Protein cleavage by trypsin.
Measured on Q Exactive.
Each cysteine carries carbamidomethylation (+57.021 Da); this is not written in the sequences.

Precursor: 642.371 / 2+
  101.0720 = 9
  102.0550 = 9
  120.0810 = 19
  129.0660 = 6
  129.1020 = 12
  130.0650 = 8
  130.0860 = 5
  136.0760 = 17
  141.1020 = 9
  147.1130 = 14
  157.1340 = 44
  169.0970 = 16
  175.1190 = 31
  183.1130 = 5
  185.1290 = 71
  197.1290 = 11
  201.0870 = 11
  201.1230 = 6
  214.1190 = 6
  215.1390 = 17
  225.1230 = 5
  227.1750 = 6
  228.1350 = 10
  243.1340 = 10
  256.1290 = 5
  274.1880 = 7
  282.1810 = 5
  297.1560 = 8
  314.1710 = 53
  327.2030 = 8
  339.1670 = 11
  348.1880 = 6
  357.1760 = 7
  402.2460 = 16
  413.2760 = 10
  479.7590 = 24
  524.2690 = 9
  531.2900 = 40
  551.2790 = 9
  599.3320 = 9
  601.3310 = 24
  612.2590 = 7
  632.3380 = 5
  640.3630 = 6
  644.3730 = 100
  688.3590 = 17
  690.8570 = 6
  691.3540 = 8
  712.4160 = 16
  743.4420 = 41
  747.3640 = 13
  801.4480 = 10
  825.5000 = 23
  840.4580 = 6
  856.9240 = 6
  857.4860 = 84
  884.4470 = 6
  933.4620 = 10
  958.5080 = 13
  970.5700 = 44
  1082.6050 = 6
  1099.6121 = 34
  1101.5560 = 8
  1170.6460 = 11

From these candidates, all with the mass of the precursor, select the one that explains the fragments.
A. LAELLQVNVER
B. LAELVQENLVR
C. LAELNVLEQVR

Answer: C

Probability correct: 99%
Fragment annotation:
y5: 644.3730
y7: 857.4860
b2: 185.1290
b3: 314.1710
a2: 157.1340
y8: 970.5700
y6: 743.4420
y4: 531.2900
y9: 1099.6121
y1: 175.1190
int(EL-CO): 215.1390
y3: 402.2460
y10: 1170.6460
int(AE): 201.0870
int(ELN-H2O): 339.1670
int(EL): 243.1340
int(LN): 228.1350
imm(E): 102.0550
b5-NH3: 524.2690
imm(Q): 101.0720
int(LNV): 327.2030
y2: 274.1880
int(ELN): 357.1760
y7-NH3: 840.4580
int(NV): 214.1190
b6: 640.3630
int(EL-H2O): 225.1230